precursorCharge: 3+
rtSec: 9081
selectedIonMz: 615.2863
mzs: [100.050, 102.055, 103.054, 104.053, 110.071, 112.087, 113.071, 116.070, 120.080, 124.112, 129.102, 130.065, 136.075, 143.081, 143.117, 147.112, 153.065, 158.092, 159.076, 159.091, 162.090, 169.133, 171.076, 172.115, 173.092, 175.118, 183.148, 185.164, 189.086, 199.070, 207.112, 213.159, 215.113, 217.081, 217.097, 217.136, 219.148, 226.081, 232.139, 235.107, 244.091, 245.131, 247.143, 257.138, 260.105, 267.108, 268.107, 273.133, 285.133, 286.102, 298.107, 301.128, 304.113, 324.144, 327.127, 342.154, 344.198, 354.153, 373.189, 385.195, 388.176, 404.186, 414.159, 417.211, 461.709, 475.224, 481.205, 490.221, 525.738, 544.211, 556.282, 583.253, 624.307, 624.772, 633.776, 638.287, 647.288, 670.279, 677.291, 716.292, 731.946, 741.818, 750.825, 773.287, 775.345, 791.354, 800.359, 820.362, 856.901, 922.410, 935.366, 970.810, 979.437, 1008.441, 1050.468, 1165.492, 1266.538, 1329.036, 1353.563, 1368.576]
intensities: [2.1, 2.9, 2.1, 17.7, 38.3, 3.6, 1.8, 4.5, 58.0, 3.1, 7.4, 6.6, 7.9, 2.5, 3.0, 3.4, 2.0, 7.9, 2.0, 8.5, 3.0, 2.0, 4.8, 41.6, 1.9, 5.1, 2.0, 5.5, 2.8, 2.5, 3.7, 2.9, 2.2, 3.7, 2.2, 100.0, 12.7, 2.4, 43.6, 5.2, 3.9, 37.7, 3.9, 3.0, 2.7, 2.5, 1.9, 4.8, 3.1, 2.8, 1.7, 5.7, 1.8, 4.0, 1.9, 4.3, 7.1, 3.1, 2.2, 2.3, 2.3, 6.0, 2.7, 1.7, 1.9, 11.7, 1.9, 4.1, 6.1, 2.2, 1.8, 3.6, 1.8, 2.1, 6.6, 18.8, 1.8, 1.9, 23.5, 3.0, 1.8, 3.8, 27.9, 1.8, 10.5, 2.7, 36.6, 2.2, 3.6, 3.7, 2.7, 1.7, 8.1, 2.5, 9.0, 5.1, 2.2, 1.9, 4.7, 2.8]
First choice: MIVFSTDAGFHYAGDGR [very strong, 99%]
Calculated mass: 1842.8359 Da | Explained intensity: 79%
Fragment matches: {"immonium M": 104.05, "immonium H": 110.07, "immonium R-NH3": 112.09, "immonium F": 120.08, "immonium Y": 136.08, "y1-NH3": 158.09, "ST-H2O internal": 171.08, "y1": 175.12, "IV-CO internal": 185.16, "ST internal": 189.09, "TD-H2O internal": 199.07, "FS-CO internal": 207.11, "IV internal": 213.16, "y2-NH3": 215.11, "TD internal": 217.08, "FS-H2O internal": 217.10, "a2": 217.14, "VF-CO internal": 219.15, "y2": 232.14, "FS internal": 235.11, "DAG internal": 244.09, "b2": 245.13, "VF internal": 247.14, "FH-CO internal": 257.14, "HY-CO internal": 273.13, "FH internal": 285.13, "STD-H2O internal": 286.10, "HY internal": 301.13, "STD internal": 304.11, "GFH internal": 342.15, "b3": 344.20, "y7^2": 388.18, "y4": 404.19, "y8^2": 461.71, "y5": 475.22, "y9^2": 490.22, "y10^2": 525.74, "y11^2": 583.25, "y12-H2O^2": 624.77, "y12^2": 633.78, "y6": 638.29, "y13^2": 677.29, "y14-H2O^2": 741.82, "y14^2": 750.83, "y7": 775.35, "y15-H2O^2": 791.35, "y15^2": 800.36, "y16^2": 856.90, "y8": 922.41, "y9": 979.44, "y10": 1050.47, "y11": 1165.49, "y12": 1266.54, "y13": 1353.56}

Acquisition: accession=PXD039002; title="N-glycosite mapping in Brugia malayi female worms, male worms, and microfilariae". The sample was obtained from Brugia malayi. Sample details: material: whole worms; time: adult male; treatment: PNGase F deglycosylation in 18O water; extract: total tryptic peptides (no enrichment). The digest was prepared with trypsin. The mass spectrometer was Q Exactive.